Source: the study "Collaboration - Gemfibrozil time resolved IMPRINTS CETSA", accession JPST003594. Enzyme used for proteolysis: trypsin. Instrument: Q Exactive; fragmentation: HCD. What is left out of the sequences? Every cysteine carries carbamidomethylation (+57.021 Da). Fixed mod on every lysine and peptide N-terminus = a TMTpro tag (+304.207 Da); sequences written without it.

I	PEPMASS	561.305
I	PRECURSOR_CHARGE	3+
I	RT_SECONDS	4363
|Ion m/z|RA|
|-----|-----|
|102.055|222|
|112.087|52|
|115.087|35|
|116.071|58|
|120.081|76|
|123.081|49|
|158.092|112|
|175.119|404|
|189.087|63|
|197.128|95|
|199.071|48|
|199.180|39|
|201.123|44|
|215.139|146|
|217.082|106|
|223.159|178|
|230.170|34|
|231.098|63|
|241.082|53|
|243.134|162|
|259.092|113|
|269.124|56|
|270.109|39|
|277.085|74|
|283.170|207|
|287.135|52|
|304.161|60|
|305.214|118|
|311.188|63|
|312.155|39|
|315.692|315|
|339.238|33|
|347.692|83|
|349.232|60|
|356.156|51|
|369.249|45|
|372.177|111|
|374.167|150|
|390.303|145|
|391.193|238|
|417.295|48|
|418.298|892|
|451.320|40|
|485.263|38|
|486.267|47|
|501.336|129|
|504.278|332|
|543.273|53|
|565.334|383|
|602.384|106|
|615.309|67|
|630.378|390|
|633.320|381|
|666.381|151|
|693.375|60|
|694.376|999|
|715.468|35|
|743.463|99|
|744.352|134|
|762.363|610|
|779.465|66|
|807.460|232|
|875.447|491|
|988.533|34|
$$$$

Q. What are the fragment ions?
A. y1 175.119, y2 304.161, y3 391.193, y4 504.278, y5 633.320, y6 762.363, y7 875.447, y8 988.533, b1 418.298, b2 565.334, b3 694.376, b4 807.460, y1-NH3 158.092, y2-NH3 287.135, y3-NH3 374.167, y4-H2O 486.267, y5-H2O 615.309, y6-H2O 744.352, b2-CH4SO 501.336, b3-CH4SO 630.378, b4-CH4SO 743.463, a1 390.303, a3 666.381, a4 779.465, int. SE-CO 189.087, int. SE-H2O 199.071, int. IS 201.123, int. EL-CO 215.139, int. SE 217.082, int. EE-CO 231.098, int. EE-H2O 241.082, int. EL 243.134, int. EE 259.092, int. M[Oxidation]E 277.085, int. LEE 372.177, int. ELLE 485.263, immonium E 102.055, immonium R-NH3 112.087, cleaved tag 305.214

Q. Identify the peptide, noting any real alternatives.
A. {"LM[Oxidation]ELLEEISER": "confident, 99%"}

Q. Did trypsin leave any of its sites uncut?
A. None present.

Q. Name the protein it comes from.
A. N-alpha-acetyltransferase 20 (NAA20, P61599), residues 92 to 102.